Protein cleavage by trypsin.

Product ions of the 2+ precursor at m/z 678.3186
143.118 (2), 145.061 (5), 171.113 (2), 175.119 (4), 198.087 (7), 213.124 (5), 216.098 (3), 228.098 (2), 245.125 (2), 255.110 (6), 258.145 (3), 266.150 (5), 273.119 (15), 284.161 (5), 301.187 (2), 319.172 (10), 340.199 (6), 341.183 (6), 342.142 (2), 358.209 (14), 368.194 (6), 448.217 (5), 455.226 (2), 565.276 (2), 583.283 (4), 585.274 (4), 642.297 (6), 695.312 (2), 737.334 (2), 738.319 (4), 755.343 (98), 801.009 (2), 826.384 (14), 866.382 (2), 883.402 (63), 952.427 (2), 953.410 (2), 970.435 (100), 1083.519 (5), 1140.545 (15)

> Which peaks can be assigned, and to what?
175.119 (y1+ +R) | 319.172 (y3+ +GS) | 448.217 (y4+ +E) | 585.274 (y5+ +H) | 642.297 (y6+ +G) | 755.343 (y7+ +P(ox)) | 826.384 (y8+ +A) | 883.402 (y9+ +G) | 970.435 (y10+ +S) | 1083.519 (y11+ +L) | 1140.545 (y12+ +G) | 145.061 (b2+ +GS) | 216.098 (b3+ +A) | 273.119 (b4+ +G) | 245.125 (y2-NH3+) | 737.334 (y7-H2O+) | 738.319 (y7-NH3+) | 866.382 (y9-NH3+) | 952.427 (y10-H2O+) | 953.410 (y10-NH3+) | 198.087 (b3-H2O+) | 255.110 (b4-H2O+) | 368.194 (b5-H2O+) | 455.226 (b6-H2O+) | 583.283 (b8-H2O+) | 143.118 (internal GL-CO) | 171.113 (internal GL) | 258.145 (internal GLS)

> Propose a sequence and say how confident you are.
GSAGLSGAP(ox)GHEGSR, good, 90%